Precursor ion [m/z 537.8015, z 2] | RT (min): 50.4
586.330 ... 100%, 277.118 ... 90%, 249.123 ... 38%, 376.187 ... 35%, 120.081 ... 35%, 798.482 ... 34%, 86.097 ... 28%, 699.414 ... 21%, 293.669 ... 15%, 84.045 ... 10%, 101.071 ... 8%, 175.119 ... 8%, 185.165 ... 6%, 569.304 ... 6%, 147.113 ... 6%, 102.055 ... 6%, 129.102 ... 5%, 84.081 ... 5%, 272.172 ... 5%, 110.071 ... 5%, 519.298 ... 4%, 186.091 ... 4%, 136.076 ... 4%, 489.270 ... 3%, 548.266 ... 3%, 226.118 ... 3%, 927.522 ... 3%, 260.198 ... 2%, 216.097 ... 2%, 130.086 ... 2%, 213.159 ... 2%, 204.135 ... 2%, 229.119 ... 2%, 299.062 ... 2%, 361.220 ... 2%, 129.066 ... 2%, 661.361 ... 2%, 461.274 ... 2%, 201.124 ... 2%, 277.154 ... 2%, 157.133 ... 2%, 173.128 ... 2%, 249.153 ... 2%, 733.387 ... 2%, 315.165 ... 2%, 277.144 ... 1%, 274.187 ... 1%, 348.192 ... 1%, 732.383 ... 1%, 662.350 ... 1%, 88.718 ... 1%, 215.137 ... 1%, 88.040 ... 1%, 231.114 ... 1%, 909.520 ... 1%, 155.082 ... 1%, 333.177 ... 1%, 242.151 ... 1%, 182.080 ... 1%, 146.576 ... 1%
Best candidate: FEVIPQSVR
Probability: 0.99
Runners-up: none
Mods: none
Elemental formula: C49H79N13O14
Mass error: +1.4 ppm
Matched intensity: 68%
Cleavages seen: 7 of 8
Protein match: Transmembrane 9 superfamily member 4 (TM9SF4, A5D7E2)
Location: 207-215
Taxon: Bos taurus
Neutral mass: 1073.588 Da
Order not fixed by the main ion series: P5-Q6
Peaks accounted for: [(84.045, "immonium E-18"), (86.097, "immonium L/I"), (101.071, "immonium Q"), (102.055, "immonium E"), (120.081, "immonium F"), (175.119, "y1"), (185.165, "internal VI-28"), (201.124, "internal EV-28"), (213.159, "internal VI"), (216.097, "internal QS"), (226.118, "internal PQ"), (229.119, "internal EV"), (249.123, "a2"), (274.187, "y2"), (277.118, "b2"), (293.669, "y5^2"), (315.165, "internal QSV"), (348.192, "a3"), (361.220, "y3"), (376.187, "b3"), (461.274, "a4"), (489.270, "b4"), (569.304, "y5-17"), (699.414, "y6"), (798.482, "y7"), (909.520, "y8-18"), (927.522, "y8")]

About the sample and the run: The origin of the sample is Bos taurus. Sample conditions: strain: German Holstein; material: kidney cortex and medulla; medium: total mixed ration, 15% crude protein. The enzyme used for digestion was trypsin. MS instrument: Q Exactive HF.